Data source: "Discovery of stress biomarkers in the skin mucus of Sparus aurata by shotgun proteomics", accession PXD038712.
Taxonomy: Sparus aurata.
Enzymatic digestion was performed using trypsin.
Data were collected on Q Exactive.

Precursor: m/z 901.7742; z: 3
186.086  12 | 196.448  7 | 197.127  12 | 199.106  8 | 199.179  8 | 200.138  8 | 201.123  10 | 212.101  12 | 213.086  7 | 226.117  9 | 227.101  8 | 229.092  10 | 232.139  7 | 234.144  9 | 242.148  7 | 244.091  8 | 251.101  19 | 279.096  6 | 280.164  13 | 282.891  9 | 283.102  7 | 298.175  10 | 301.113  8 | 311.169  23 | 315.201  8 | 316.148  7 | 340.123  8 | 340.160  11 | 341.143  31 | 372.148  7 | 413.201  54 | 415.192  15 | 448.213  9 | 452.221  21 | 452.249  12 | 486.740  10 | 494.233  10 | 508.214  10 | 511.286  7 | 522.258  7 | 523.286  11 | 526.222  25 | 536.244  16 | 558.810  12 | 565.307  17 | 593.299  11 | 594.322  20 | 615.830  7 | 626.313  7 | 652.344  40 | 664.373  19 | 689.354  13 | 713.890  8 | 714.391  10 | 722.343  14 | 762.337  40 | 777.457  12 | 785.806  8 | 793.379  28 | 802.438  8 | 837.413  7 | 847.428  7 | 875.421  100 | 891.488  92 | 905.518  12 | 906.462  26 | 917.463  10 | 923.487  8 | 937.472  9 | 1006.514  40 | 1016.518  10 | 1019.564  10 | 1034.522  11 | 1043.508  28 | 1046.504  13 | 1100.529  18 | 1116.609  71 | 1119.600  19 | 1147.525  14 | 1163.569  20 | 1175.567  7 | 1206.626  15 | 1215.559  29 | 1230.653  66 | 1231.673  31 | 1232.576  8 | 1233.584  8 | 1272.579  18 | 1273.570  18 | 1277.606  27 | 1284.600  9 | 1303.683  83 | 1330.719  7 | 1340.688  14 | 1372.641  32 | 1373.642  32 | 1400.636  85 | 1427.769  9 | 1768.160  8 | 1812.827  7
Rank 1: DYTRPELPAGDGQPSLDPTVAAAFSK, very likely
Mods: none; Chemical formula: C119H183N31O41; Mass error: -6.7 ppm; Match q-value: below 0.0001; Protein match: Polypyrimidine tract binding protein 2b (PTBP2, A0A671X158); Position in protein: 251-276; Organism: Sparus aurata
Fragment annotation: 234.14 [y2], 452.25 [y4], 523.29 [y5], 594.32 [y6], 891.49 [y9], 1006.51 [y10], 1119.60 [y11], 1206.63 [y12], 1303.68 [y13], 652.34 [y13 2+], 279.10 [b2], 536.24 [b4], 762.34 [b6], 875.42 [b7], 486.74 [b8 2+], 1043.51 [b9], 522.26 [b9 2+], 1100.53 [b10], 1215.56 [b11], 1272.58 [b12], 1400.64 [b13], 1812.83 [b17], 1046.50 [b20-H2O 2+], 251.10 [a2], 847.43 [a7], 1372.64 [a13], 186.09 [int(GQ)], 199.11 [int(PT)], 201.12 [int(SL)], 213.09 [int(DP)], 226.12 [int(QP)], 227.10 [int(PE)], 242.15 [int(VAA)], 244.09 [int(AGD)], 280.16 [int(PSL-H2O)], 298.18 [int(PSL)], 301.11 [int(DGQ)], 316.15 [int(SLD)], 341.14 [int(PAGD)], 413.20 [int(PSLD)], 511.29 [int(PTVAAA)], 526.22 [int(PAGDGQ)], 1373.64 [a13 13C]